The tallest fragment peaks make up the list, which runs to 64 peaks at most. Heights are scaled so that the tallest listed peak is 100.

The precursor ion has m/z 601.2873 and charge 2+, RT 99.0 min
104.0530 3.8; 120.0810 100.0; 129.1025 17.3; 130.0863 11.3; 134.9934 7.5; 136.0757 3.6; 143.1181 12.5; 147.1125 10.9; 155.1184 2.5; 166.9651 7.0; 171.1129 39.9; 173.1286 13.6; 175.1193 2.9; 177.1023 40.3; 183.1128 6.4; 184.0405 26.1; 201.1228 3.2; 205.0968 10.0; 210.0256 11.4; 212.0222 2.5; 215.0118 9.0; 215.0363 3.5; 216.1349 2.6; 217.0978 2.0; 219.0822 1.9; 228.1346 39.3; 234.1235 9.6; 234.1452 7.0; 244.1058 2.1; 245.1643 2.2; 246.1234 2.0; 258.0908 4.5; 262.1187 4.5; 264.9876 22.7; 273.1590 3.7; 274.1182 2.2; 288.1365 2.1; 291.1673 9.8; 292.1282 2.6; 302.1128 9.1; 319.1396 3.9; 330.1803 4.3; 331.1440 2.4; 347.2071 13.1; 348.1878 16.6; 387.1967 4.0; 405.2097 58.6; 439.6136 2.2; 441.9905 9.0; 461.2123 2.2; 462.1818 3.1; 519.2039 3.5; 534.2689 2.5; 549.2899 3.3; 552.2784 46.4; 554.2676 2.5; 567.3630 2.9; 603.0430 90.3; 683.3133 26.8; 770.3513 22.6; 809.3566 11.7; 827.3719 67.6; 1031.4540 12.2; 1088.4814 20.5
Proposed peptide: LGGFGSMFGGGSK
Match confidence: near certain
PTMs: none; Elemental formula: C53H80N14O16S; Calculated mass: 1200.5597 Da; Error: +0.3 ppm; Cleavages seen: 12 of 12; Protein match: Uncharacterized protein (8035856, B7Q4P0); Location: 51-63; Measured neutral mass: 1200.560 Da
Fragment ions:
104.0530 imm. M
120.0810 imm. F
129.1025 y1-H2O
130.0863 y1-NH3
143.1181 a2
147.1125 y1
171.1129 b2
177.1023 internal-GF-CO
205.0968 internal-GF
216.1349 y2-H2O
219.0822 internal-SM
228.1346 b3
234.1452 y2
262.1187 internal-GGF
273.1590 y3-H2O
274.1182 internal-FGS-H2O
291.1673 y3
292.1282 internal-FGS
319.1396 internal-GGFG
330.1803 y4-H2O
348.1878 y4
387.1967 y5-H2O
405.2097 y5
534.2689 y6-H2O
552.2784 y6
683.3133 y7
770.3513 y8
809.3566 y9-H2O
827.3719 y9
1031.4540 y11
1088.4814 y12

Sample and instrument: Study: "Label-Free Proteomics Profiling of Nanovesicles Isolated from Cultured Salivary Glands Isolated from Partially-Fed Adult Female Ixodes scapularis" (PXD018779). The analysed material came from Ixodes scapularis. Conditions of this sample: material: salivary gland extracellular vesicles; time: partially fed adult female, 24 hours ex vivo culture; medium: L15C300 vesicle-free medium; extract: sucrose gradient vesicle fraction. Proteolysis: trypsin. The spectra were recorded on Q Exactive HF.